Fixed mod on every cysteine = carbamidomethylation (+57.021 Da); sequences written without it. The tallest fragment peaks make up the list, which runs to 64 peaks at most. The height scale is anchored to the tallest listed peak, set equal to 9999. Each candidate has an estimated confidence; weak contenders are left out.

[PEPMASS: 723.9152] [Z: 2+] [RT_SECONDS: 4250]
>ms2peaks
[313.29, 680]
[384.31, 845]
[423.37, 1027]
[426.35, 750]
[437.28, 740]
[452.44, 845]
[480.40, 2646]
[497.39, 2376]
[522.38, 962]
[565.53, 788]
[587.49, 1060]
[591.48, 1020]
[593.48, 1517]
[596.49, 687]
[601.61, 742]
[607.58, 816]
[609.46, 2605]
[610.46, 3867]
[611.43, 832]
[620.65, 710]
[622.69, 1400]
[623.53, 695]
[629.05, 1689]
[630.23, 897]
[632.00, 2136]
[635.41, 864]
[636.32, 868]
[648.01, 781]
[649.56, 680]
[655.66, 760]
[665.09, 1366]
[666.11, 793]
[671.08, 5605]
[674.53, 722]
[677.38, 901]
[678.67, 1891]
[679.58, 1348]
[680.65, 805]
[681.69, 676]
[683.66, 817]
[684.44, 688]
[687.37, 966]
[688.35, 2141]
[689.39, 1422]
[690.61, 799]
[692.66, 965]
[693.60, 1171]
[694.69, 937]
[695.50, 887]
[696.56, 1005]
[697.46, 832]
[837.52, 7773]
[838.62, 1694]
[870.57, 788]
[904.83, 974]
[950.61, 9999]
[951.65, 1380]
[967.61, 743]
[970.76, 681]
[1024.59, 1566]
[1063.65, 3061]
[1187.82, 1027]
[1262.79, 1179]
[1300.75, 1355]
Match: AIAQILLDEGYIK, 99%
Elemental formula: C67H111N15O20
Precursor mass error: +2.0 ppm
Backbone bonds with an ion: 10 of 12
Fragment ions: 950.61 y8; 837.52 y7; 610.46 b6; 1063.65 y9; 480.40 y4 or b5-NH3; 609.46 y5; 497.39 b5; 632.00 y11++; 1024.59 b10; 593.48 b6-NH3; 951.65 y8 isotope; 1300.75 b12; 1262.79 y11; 423.37 y3; 1187.82 b11; 591.48 y5-H2O; 384.31 b4; 611.43 b6 isotope; 967.61 b9; 596.49 y10++

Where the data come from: Conditions of this sample: organism: Mus musculus gut microbiota; material: stool; treatment: 15N-labelled diet; mixture: labelled sample plus unlabelled day 0 reference. Protein digestion was performed with trypsin. Peptides were fragmented with CID and the spectra were recorded on LTQ Orbitrap Elite. Low-resolution MS/MS; allow 0.5 m/z on fragment masses.